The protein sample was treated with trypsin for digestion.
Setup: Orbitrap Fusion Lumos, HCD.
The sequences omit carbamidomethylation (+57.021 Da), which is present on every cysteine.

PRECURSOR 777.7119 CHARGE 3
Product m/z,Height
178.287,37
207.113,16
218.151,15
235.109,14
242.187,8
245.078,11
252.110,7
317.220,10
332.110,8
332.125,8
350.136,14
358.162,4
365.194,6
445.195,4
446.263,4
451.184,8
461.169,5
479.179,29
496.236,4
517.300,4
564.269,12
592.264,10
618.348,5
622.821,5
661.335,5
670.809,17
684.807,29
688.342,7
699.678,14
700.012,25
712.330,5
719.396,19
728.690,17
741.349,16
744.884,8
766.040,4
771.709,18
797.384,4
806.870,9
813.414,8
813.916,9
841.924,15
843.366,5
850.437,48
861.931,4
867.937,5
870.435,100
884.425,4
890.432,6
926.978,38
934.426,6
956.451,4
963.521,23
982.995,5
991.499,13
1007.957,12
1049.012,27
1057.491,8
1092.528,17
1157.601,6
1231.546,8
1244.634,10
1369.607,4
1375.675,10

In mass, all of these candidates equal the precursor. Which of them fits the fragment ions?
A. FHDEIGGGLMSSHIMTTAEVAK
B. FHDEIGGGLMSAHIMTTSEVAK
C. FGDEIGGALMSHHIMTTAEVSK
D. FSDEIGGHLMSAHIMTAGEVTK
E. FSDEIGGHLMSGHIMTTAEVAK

Candidate E. Matching b and y ions: 15 for A, 6 for B, 1 for C, 19 for D and 33 for E.

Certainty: 0.99
Peaks accounted for: y2 218.151, y3 317.220, y4 446.263, y5 517.300, y6 618.348, y7 719.396, y8 850.437, y9 963.521, y11 1157.601, y12 1244.634, y12^2 622.821, y13 1375.675, y13^2 688.342, y14^2 744.884, y15^2 813.414, y16^2 841.924, y17^2 870.435, y18^2 926.978, y19^2 991.499, y19^3 661.335, y20^2 1049.012, y20^3 699.678, y21^2 1092.528, y21^3 728.690, b2 235.109, b3 350.136, b4 479.179, b5 592.264, b8 843.366, b9 956.451, b12 1231.546, b13^2 684.807, b14^2 741.349, b15^2 806.870, b19^2 1007.957, b20^2 1057.491, y19-NH3^2 982.995, b3-H2O 332.125, b4-H2O 461.169, b18-H2O^2 934.426, a2 207.113, a4 451.184, a5 564.269, parent-H2O^3 771.709, internal-DE 245.078, internal-GGH 252.110, internal-SDE 332.110, internal-DEI 358.162, internal-IGGH 365.194, internal-SDEI 445.195, y20^3 13C 700.012, y15^2 13C 813.916